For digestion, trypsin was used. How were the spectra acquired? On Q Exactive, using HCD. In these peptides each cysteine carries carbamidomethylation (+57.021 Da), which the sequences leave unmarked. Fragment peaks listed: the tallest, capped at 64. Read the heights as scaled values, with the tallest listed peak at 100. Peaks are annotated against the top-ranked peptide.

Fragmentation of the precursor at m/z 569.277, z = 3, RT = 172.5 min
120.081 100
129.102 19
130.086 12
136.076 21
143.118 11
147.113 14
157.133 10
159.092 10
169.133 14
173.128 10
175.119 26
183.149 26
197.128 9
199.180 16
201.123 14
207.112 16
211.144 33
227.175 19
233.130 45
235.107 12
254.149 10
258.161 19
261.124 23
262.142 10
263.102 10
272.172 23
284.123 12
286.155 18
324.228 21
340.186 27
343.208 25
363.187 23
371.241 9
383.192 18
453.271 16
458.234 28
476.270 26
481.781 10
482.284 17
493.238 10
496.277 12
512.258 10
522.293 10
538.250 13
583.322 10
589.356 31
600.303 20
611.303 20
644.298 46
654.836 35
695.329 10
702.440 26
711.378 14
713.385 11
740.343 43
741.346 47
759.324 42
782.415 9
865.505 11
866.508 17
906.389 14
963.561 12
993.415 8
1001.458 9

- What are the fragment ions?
  120.081 Imm-F | 175.119 y_1 | 197.128 b_2-CH4SO | 233.130 a_2 | 261.124 b_2 | 272.172 y_2 | 284.123 int DAP | 324.228 int IPL | 340.186 int PLE | 343.208 y_3 | 453.271 int IPLE | 458.234 y_4 | 600.303 b_5 | 644.298 y_6 | 713.385 b_6 | 759.324 y_7 | 782.415 b_7-H2O | 906.389 y_8 | 993.415 y_9

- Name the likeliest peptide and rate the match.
  M(ox)IPLELSFDGEDAPR (99%)

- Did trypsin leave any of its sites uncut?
  Missed cleavages: none.

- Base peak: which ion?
  m/z 120.081 is due to Imm-F, that is, the immonium ion of phenylalanine.

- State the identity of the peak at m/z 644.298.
  That's y_6 at m/z 644.298, in other words the last 6 residues (GEDAPR), charge 1+.